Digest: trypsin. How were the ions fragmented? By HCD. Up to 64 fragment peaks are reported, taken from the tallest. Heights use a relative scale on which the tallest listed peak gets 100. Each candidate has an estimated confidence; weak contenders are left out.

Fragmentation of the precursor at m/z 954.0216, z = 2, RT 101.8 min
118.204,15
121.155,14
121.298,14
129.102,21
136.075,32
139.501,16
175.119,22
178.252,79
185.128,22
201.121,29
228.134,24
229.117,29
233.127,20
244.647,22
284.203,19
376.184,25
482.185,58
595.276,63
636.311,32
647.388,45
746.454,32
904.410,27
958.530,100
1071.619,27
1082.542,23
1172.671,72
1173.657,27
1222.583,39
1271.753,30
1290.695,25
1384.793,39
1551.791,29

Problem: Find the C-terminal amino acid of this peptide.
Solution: Lysine [K].

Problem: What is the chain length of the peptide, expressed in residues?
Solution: 17 residues long.

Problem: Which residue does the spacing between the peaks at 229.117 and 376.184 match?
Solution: The peaks are 147.067 apart, matching phenylalanine (F) with residue mass 147.068.

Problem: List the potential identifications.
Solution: EVFM[Oxidation]LVTLPDVPGAFKK
Match confidence: 99%

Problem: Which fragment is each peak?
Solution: 647.39: y6, 746.45: y7, 958.53: y9, 1071.62: y10, 1172.67: y11, 1271.75: y12, 1384.79: y13, 229.12: b2, 376.18: b3, 636.31: b5, 129.10: y1-H2O, 201.12: a2

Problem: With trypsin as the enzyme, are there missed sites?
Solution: Yes: after K16 (1 in all).

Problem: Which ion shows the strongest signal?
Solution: The annotation at m/z 958.530 is y9, which stands for the last 9 residues (PDVPGAFKK), charge 1+.

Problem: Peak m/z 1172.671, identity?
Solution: m/z 1172.671 is y11: the last 11 residues (TLPDVPGAFKK), charge 1+.